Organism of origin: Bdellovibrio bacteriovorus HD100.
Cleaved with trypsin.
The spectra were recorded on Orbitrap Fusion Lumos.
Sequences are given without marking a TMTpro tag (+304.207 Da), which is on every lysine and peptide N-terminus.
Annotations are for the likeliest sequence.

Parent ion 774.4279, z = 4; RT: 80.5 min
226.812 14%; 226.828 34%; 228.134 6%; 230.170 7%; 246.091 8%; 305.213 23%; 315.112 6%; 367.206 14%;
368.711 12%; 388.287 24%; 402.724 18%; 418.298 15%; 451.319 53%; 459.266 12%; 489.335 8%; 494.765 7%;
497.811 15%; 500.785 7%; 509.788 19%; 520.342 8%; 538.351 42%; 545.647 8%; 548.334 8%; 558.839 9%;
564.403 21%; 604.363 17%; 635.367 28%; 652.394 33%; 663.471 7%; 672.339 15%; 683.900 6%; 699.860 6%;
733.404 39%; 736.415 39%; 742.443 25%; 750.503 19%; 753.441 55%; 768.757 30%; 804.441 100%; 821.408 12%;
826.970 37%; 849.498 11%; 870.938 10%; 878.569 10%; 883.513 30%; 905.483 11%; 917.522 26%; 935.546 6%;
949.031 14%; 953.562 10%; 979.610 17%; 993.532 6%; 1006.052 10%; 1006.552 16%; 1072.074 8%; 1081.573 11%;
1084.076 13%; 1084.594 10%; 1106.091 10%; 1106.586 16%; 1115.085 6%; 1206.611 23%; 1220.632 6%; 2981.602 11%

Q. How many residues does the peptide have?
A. It contains 20 residues.

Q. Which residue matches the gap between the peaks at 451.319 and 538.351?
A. For a gap of 87.032, the match is serine (S), with residue mass 87.032.

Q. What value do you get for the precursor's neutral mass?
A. 3093.682 Da, calculated as (m/z − 1.00728) × 4.

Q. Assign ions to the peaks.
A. MN internal (246.091), whole tag (305.213), y4-NH3^2 (368.711), b1 (418.298), y1 (451.319), b2 (489.335), y2-H2O (520.342), y2 (538.351), DK internal (548.334), b3 (604.363), y3-NH3 (635.367), y3 (652.394), b4 (733.404), y4-NH3 (736.415), y4 (753.441), b5 (804.441), b10^2 (826.970), y5-NH3 (849.498), b11^2 (883.513), b6 (917.522), y6-H2O (935.546), b12^2 (949.031), y6 (953.562), b13^2 (1006.052), b13^2+i (1006.552), y7 (1084.594), b15-H2O^2 (1106.091), b15-NH3^2 (1106.586), b15^2 (1115.085), b9 (1220.632)

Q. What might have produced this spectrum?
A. IADEAITSDKLMNMSITNSK
Match confidence: very high, 99%

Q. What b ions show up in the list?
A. b1, b2, b3, b4, b5, b6, b9, b10, b11, b12, b13 and b15.

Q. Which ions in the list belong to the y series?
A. y1, y2, y3, y4, y6 and y7.